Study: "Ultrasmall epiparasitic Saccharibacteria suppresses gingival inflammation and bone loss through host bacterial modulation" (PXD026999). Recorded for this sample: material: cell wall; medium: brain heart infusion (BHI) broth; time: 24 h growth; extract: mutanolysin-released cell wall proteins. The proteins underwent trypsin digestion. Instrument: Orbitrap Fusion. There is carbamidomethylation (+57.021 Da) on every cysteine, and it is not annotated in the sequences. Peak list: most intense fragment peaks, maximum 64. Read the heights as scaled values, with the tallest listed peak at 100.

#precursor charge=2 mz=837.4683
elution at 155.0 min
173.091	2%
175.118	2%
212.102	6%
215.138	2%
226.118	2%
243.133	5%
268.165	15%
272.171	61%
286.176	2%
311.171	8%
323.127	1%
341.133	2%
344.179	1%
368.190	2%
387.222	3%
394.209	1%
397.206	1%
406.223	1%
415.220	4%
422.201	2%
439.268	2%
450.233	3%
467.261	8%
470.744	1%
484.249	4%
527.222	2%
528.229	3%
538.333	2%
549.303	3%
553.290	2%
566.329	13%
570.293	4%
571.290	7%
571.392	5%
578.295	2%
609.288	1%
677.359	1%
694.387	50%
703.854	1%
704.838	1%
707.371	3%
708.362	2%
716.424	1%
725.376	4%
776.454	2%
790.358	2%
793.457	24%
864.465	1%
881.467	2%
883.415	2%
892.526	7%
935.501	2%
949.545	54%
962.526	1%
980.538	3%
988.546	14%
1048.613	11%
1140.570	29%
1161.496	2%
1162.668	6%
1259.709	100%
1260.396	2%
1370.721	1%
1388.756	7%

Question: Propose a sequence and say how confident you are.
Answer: ATIEPNVGVVPLPDPR (confidence 99%)

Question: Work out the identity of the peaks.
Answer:
mz,ion
175.118,y1
272.171,y2
484.249,y4
694.387,y6
793.457,y7
892.526,y8
949.545,y9
1048.613,y10
1162.668,y11
1259.709,y12
1388.756,y13
173.091,b2
286.176,b3
415.220,b4
725.376,b7
881.467,b9
980.538,b10
677.359,y6-17
268.165,b3-18
397.206,b4-18
609.288,b6-17
707.371,b7-18
708.362,b7-17
962.526,b10-18
387.222,a4
212.102,internal PN
215.138,internal TI
243.133,internal IE
311.171,internal PNV
344.179,internal TIE
368.190,internal PNVG
467.261,internal PNVGV
566.329,internal PNVGVV

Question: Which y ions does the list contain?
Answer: y1, y2, y4, y6, y7, y8, y9, y10, y11, y12 and y13.

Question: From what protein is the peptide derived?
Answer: Ribosome-binding ATPase YchF (engD, A0A2X0UIY5), residues 35 to 50; number of other genes with the same peptide: 1.